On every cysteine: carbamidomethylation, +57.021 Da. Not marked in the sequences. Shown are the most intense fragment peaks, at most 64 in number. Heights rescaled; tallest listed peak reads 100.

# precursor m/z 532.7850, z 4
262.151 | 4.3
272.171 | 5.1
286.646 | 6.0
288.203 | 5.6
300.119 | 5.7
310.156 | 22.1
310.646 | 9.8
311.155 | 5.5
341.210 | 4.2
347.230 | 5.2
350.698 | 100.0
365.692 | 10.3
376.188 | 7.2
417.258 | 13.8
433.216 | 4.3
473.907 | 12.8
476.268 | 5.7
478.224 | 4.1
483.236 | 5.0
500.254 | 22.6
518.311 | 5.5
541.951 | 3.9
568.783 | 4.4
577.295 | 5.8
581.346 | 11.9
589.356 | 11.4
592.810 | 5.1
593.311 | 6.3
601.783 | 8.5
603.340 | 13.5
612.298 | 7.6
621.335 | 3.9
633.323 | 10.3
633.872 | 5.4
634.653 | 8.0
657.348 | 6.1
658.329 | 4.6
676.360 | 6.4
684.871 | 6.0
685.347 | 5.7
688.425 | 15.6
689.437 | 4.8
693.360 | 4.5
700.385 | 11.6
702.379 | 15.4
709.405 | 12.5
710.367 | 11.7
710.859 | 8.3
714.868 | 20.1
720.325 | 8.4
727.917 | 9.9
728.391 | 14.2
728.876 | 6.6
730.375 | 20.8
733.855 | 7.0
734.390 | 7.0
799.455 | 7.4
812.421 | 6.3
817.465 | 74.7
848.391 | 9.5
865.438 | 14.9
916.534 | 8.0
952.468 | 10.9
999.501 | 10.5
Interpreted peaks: 350.698 y5 2+ | 500.254 y8 2+ | 714.868 b12 2+ | 417.258 y3 | 603.340 y4 | 473.907 y12 3+ | 709.405 b5 | 581.346 b3 | 700.385 y5 | 999.501 y8 | 634.653 y15 3+ | 612.298 y10 2+ | 300.119 internal-PSD | 483.236 internal-K(bio)GA | 568.783 y9 2+
Leading candidate: LLK(bio)GAPVSHPSDPWNKR (likely)
Measured neutral mass: 2127.111 Da

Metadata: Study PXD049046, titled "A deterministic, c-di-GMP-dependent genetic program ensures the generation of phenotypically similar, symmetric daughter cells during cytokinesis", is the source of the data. Biological source: Myxococcus xanthus. Conditions of this sample: material: cells; treatment: biotin 100 µM and cephalexin 35 µg/ml; time: 4 h; medium: 1% CTT liquid medium; extract: streptavidin enrichment of biotinylated proteins, on-bead tryptic digest. The digestion used trypsin. Run on Orbitrap Exploris 480, fragmented with HCD.